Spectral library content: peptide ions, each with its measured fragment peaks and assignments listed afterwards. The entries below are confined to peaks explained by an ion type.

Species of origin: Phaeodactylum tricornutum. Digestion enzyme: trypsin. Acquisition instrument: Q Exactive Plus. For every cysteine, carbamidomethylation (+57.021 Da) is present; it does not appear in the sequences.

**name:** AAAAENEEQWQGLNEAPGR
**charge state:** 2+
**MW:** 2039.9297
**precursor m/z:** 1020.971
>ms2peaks
- {141.1017, 4} (int AP-CO)
- {143.0813, 17} (b2)
- {158.0917, 4} (y1-NH3)
- {169.0966, 15} (int AP)
- {175.1182, 31} (y1)
- {201.0865, 5} (int AE)
- {214.1180, 26} (b3)
- {232.1396, 11} (y2)
- {244.0918, 17} (int EN)
- {257.1604, 6} (a4)
- {272.1234, 12} (int AAE)
- {285.1565, 6} (b4)
- {312.1670, 5} (y3-NH3)
- {315.1299, 5} (int AEN)
- {329.1924, 100} (y3)
- {343.1595, 9} (int AAAE)
- {400.2285, 44} (y4)
- {529.2720, 6} (y5)
- {640.2598, 6} (b7-NH3)
- {643.3133, 32} (y6)
- {657.2831, 5} (b7)
- {756.3986, 4} (y7)
- {813.4196, 52} (y8)
- {924.4582, 7} (y9-NH3)
- {941.4830, 28} (y9)
- {1127.5598, 29} (y10)
- {1255.6036, 11} (y11)
- {1384.6500, 7} (y12)
Probability correct: 99%